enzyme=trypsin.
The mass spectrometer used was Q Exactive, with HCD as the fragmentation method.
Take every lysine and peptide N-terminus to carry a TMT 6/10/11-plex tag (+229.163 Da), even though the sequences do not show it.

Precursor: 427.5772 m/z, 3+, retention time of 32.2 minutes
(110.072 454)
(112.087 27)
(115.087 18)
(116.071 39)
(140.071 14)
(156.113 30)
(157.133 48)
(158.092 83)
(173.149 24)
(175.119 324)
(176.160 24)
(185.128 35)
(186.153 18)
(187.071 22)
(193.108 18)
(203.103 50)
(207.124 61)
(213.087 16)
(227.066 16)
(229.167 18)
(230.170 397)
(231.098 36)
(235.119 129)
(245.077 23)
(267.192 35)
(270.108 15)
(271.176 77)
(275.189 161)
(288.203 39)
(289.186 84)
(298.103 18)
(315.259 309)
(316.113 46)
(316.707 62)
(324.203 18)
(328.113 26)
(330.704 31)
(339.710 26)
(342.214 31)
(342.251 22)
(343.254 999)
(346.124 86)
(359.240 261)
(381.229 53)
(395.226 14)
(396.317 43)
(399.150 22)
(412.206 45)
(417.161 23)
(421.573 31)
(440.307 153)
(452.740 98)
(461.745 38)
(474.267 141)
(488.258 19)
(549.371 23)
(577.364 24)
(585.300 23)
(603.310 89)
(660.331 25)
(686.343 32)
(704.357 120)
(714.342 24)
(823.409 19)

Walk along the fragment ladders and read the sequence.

The neutral mass is 1279.710 Da for the 3+ precursor at m/z 427.5772.

y series (read from the C-terminus; start 19.018, water plus a proton):
y1 175.119: +156.101 = R
y2 288.203: +113.084 = L/I
y3 359.240: +71.037 = A
y4 474.267: +115.027 = D
y5 603.310: +129.043 = E
y6 704.357: +101.047 = T
The last y ion falls 576.36 short of MH+, which corresponds to an open gap

b series read N-terminus first; origin at a proton (1.007):
b1 343.254: +342.247 = L/I with the terminal +229.16
b2 440.307: +97.053 = P
b3 577.364: +137.057 = H

The match is the peptide IPHTEDAIR. Its calculated mass is 1279.709 Da. The steps do not tell L from I, so the letters chosen there are not shown by the ladders.

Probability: 0.99
Interpreted peaks: b1 = 343.254; Imm-H = 110.072; cleaved tag = 230.170; y1 = 175.119; a1 = 315.259; y3 = 359.240; b2 = 440.307; y4 = 474.267; internal PH = 235.119; y6 = 704.357; b6-H2O²⁺ = 452.740; y5 = 603.310; internal TED = 346.124; b3²⁺ = 289.186; y1-NH3 = 158.092; y2-NH3 = 271.176; internal PH-CO = 207.124; internal TE-CO = 203.103; internal AI-CO = 157.133; internal EDA = 316.113; y7-H2O²⁺ = 412.206; y2 = 288.203; b6²⁺ = 461.745; internal TE = 231.098; internal AI = 185.128; y6-H2O = 686.343; y3-NH3 = 342.214; prec-H2O³⁺ = 421.573; b4-H2O²⁺ = 330.704; Imm-R-NH3 = 112.087; internal TED-H2O = 328.113; b4²⁺ = 339.710; b3 = 577.364; internal ED = 245.077; y5-H2O = 585.300; a3 = 549.371; internal TEDA = 417.161; internal DA = 187.071; y7-H2O = 823.409; b7-H2O²⁺ = 488.258; internal EDA-H2O = 298.103; internal ED-H2O = 227.066; internal TE-H2O = 213.087; b5-H2O²⁺ = 395.226